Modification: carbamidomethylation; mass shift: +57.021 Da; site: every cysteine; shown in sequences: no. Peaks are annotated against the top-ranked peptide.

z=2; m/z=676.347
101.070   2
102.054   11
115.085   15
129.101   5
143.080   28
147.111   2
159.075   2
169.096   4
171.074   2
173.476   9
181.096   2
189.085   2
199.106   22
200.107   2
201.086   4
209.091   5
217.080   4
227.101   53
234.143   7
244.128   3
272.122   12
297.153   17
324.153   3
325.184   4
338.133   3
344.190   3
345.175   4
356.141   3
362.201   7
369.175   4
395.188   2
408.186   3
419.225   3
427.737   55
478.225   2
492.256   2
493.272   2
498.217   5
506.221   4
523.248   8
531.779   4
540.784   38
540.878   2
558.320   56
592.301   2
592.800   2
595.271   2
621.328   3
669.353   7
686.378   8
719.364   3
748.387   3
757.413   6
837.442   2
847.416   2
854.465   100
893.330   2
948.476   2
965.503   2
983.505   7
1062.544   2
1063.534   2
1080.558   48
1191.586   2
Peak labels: y1 = 147.11, y2 = 234.14, y3 = 362.20, y5 = 558.32, y6 = 686.38, y7 = 757.41, y8 = 854.47, y8 2+ = 427.74, y9 = 983.51, y9 2+ = 492.26, y10 = 1080.56, y10 2+ = 540.78, b2 = 143.08, b3 = 272.12, b4 = 369.18, b5 = 498.22, b6 = 595.27, y1-H2O = 129.10, y3-H2O = 344.19, y3-NH3 = 345.18, y6-NH3 = 669.35, y8-NH3 = 837.44, y8-NH3 2+ = 419.23, y9-H2O = 965.50, y10-H2O = 1062.54, y10-NH3 = 1063.53, y10-H2O 2+ = 531.78, y11-H2O = 1191.59, a2 = 115.09, a3 = 244.13, int(PA) = 169.10, int(EP-CO) = 199.11, int(AE) = 201.09, int(EP-H2O) = 209.09, int(EP) = 227.10, int(PAQ) = 297.15, int(PEP) = 324.15, int(QPV) = 325.18, int(EPE-H2O) = 338.13, int(EPE) = 356.14, int(PEPA) = 395.19, int(PAQPV) = 493.27, int(PEPAQ) = 523.25, int(PAQPVQ) = 621.33, immonium Q = 101.07, immonium E = 102.05
Rank 1: AAEPEPAQPVQSK
Confidence: firm
Close rivals: none
Calculated mass: 1350.6779 Da
Share of listed intensity explained: 92%
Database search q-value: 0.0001
From protein: Eukaryotic translation initiation factor 3 subunit G (EIF3G, A0A498L7T5)
Position in protein: 150-162
Taxon: Labeo rohita
Neutral mass: 1350.679 Da

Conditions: Biological source: Labeo rohita. Proteolytic enzyme: trypsin. The mass spectrometer used was Orbitrap Fusion, with HCD as the fragmentation method.